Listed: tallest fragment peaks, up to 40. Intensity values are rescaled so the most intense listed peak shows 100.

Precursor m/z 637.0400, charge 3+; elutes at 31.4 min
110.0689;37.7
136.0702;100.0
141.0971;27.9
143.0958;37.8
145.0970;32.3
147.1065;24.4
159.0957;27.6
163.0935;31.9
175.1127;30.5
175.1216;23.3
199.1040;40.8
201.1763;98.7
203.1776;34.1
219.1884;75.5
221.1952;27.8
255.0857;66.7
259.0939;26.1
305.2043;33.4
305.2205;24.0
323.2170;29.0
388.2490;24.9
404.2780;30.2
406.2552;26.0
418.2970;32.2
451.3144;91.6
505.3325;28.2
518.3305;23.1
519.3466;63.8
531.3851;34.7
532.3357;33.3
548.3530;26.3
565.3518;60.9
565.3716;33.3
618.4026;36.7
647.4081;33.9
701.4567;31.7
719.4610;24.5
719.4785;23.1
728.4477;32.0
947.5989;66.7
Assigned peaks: [(451.3144, "y1"), (565.3518, "y2"), (406.2552, "b1"), (519.3466, "b2"), (618.4026, "b3"), (719.4610, "b4"), (701.4567, "b4-H2O")]
Best hit: [iTRAQ8plex]-TLVTLDFSYNK[iTRAQ8plex] (prob. 99%)
Modified residues: an iTRAQ 8-plex tag on the N-terminus and an iTRAQ 8-plex tag on K11
Monoisotopic mass: 1908.0818 Da
Intensity explained: 21%
Cleavages seen: 6 of 10
Neutral mass: 1908.098 Da
Residues whose order the peaks leave open: L5-Y9

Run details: The biological source of the sample is Arachis hypogaea. The sample: run type: fraction series; material: shell; extract: high-pH reversed-phase peptide fraction; itraq channels: mixed treatment conditions. Proteolysis was carried out with trypsin. MS/MS acquired on TripleTOF 5600.